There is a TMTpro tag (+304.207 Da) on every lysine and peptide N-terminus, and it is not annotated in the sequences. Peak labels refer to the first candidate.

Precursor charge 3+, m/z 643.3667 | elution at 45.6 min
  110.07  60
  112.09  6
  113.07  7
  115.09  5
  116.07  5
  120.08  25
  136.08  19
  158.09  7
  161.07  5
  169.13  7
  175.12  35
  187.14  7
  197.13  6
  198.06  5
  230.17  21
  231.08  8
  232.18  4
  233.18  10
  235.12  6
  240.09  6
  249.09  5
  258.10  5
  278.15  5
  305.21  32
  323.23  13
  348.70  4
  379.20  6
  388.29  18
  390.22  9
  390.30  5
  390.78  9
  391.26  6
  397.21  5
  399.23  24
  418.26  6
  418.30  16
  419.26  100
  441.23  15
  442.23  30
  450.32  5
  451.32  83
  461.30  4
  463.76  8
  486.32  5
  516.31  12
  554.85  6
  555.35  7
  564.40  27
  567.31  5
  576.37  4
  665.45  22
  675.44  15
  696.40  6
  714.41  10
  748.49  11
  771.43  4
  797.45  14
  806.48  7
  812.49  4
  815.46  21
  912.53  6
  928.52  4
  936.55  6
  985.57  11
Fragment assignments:
451.32	y1 +K
564.40	y2 +L
665.45	y3 +T
812.49	y4 +M(ox)
419.26	b1 +N
516.31	b2 +P
714.41	b4 +PT
815.46	b5 +T
985.57	b7 +IG
748.49	y4-CH4SO
936.55	y6-CH4SO
696.40	b4-H2O
797.45	b5-H2O
391.26	a1
397.21	internal PPTT
567.31	internal PPTTIG
305.21	intact tag
Peptide: NPPTTIGMM(ox)TLK, probability 0.90; else NPPTTIGM(ox)MTLK, probability 0.05
Too few site-determining ions to place the modification firmly.
Formula: C72[13C]14H148N16[15N]4O24S2; Calculated mass: 1927.0768 Da; Precursor mass error: +0.8 ppm; Cleavages seen: 9 of 11; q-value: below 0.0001; Protein match: Telomeric repeat-binding factor 2 (TERF2, Q15554); Protein positions: 320-331

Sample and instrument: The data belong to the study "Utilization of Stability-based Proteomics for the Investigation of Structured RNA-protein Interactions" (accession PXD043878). In terms of species, the sample is from Homo sapiens. Peptides were produced with trypsin as the protease. Recorded with HCD fragmentation (instrument: Orbitrap Exploris 480).